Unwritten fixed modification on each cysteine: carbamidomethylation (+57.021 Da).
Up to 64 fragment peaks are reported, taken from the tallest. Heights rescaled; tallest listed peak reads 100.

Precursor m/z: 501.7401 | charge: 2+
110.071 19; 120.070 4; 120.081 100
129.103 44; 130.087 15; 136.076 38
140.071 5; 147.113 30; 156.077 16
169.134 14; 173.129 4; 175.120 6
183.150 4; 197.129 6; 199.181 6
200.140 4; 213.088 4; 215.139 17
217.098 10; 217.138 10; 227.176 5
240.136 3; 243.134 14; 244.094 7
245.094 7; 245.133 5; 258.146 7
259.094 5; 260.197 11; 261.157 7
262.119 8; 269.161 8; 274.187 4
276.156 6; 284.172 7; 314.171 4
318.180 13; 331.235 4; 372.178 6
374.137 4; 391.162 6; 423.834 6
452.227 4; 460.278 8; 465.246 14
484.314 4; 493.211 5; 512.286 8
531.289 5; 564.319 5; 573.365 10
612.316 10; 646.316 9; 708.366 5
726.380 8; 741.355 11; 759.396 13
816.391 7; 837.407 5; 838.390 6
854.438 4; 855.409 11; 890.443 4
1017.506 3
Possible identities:
1. FNEFFGNK (99%)
Calculated mass: 1001.4607 Da | Error: +4.9 ppm | Intensity explained: 42% | Observed mass: 1001.466 Da
Peak labels: 147.113: y1 | 261.157: y2 | 318.180: y3 | 465.246: y4 | 612.316: y5 | 741.355: y6 | 855.409: y7 | 262.119: b2 | 391.162: b3 | 129.103: y1-H2O | 130.087: y1-NH3 | 245.094: b2-NH3 | 374.137: b3-NH3 | 120.081: Imm-F
Probable second peptide in the scan: TKGEAGTGNIIEAIK/3 at m/z 501.28, with 260.197: y2 | 331.235: y3 | 460.278: y4 | 573.365: y5 | 816.391: b9

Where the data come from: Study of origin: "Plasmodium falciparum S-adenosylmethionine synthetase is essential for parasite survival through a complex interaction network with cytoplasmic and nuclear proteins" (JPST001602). Recorded for this sample: organism: Plasmodium falciparum; strain: NF54; extract: streptavidin pull-down of biotinylated proteins; method: nanoLC-MS/MS Orbitrap Exploris 480 DDA positive mode. Cleavage enzyme: trypsin. The experiment used HCD for fragmentation.